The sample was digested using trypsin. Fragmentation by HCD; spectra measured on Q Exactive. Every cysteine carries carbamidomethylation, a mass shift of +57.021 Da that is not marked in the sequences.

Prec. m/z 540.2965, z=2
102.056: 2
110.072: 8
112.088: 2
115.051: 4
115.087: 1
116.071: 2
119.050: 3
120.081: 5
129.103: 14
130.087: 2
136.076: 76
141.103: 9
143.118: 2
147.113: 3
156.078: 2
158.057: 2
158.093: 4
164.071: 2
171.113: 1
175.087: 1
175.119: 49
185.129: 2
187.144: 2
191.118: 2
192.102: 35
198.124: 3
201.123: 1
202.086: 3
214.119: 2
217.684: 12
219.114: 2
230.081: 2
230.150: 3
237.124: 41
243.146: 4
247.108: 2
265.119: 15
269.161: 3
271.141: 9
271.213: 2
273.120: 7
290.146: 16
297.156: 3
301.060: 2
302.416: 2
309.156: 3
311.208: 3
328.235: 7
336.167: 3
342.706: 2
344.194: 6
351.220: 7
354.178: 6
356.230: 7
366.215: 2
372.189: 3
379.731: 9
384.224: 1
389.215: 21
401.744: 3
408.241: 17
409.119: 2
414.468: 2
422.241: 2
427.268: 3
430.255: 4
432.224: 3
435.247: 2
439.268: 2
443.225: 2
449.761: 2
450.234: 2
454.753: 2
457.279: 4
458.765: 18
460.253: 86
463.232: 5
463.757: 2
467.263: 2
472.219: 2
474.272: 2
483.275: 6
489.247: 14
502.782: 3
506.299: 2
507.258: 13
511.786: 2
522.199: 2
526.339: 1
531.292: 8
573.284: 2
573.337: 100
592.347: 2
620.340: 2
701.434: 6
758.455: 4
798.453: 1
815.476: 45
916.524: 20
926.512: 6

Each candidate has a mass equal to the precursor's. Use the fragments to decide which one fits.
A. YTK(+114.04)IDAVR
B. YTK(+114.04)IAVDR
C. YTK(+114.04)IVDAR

Best fit: B
The b and y ions that match come to 10 for A, 12 for B and 10 for C.

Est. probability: 99%
Explained peaks: 112.088 is immonium R-NH3, 136.076 is immonium Y, 143.118 is int AV-CO, 158.093 is y1-NH3, 171.113 is int AV, 175.119 is y1, 185.129 is int IA, 237.124 is a2, 247.108 is b2-H2O, 265.119 is b2, 273.120 is y2-NH3, 290.146 is y2, 328.235 is int K(+114.04)I-CO, 344.194 is int TK(+114.04), 356.230 is int K(+114.04)I, 372.189 is y3-NH3, 389.215 is y3, 408.241 is y6++, 427.268 is int K(+114.04)IA, 439.268 is int TK(+114.04)I-H2O, 443.225 is y4-NH3, 449.761 is y7-H2O++, 457.279 is int TK(+114.04)I, 458.765 is y7++, 460.253 is y4, 489.247 is b3-H2O, 507.258 is b3, 526.339 is int K(+114.04)IAV, 531.292 is precursor-H2O++, 573.337 is y5, 592.347 is a4, 620.340 is b4, 798.453 is y6-NH3, 815.476 is y6, 916.524 is y7